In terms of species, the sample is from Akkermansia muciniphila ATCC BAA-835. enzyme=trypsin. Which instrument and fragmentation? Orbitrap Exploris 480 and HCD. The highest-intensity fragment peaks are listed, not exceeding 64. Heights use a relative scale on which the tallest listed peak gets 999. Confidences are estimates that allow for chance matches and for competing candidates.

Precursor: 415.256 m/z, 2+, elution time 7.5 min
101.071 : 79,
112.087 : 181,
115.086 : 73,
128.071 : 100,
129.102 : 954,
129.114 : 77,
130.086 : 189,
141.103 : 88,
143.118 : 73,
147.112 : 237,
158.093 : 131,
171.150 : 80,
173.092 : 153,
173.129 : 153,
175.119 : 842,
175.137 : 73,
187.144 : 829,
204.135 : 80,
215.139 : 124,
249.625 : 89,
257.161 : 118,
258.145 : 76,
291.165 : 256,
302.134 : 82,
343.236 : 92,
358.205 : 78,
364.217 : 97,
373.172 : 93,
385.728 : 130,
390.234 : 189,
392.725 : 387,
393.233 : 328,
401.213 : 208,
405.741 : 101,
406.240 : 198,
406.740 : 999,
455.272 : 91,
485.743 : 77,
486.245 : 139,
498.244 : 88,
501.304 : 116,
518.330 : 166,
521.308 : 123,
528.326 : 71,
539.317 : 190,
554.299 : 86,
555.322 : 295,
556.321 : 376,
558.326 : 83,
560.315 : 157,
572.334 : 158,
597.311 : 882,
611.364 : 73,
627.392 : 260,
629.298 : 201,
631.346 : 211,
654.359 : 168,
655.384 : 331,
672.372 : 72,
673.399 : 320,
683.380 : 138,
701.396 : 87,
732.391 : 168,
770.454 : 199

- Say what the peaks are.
  immonium R-NH3 (112.087), a1 (129.114), y1-NH3 (158.093), y1 (175.119), y2-NH3 (257.161), y3-NH3 (358.205), prec-NH3^2+ (406.740), b4 (455.272), a5 (528.326), b5 (556.321), y5 (560.315), a6 (627.392), b6 (655.384), y6 (673.399)

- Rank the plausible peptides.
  {"RLANTVR": 0.99}